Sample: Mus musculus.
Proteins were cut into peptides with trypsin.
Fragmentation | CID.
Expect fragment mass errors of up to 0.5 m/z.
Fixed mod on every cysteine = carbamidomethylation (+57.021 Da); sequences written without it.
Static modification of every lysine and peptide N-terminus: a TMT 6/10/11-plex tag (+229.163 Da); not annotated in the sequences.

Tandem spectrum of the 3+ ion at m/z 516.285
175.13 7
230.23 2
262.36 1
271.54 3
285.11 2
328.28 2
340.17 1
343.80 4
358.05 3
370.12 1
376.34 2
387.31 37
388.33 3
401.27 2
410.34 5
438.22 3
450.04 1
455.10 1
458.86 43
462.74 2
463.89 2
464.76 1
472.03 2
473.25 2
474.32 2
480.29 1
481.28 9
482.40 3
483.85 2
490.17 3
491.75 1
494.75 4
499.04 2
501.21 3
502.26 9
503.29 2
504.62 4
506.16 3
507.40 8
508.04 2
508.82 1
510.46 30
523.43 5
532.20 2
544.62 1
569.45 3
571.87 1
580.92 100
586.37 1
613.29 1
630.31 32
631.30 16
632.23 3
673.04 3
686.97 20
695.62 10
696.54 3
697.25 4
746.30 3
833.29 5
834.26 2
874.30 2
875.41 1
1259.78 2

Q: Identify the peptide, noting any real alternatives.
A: RLSQSDEDVIR
Confidence: confident
Alternatives: -

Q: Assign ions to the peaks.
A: 175.13 is y1 | 387.31 is y3 | 502.26 is y4 | 746.30 is y6 | 833.29 is y7 | 401.27 is b5++ | 458.86 is b6++ | 523.43 is b7++ | 580.92 is b8++ | 1259.78 is b9 | 630.31 is b9++ | 686.97 is b10++ | 481.28 is y8++ or b2-H2O | 510.46 is parent-H2O+++ | 388.33 is y3 isotope | 503.29 is y4 isotope | 834.26 is y7 isotope

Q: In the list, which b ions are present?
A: b5, b6, b7, b8, b9 and b10.

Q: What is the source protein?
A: WD repeat-containing protein 26 (Wdr26, Q8C6G8), residues 99 to 109.

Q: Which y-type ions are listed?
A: y1, y3, y4, y6 and y7.

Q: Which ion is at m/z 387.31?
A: m/z 387.31, ion y3, the last 3 residues (VIR), charge 1+.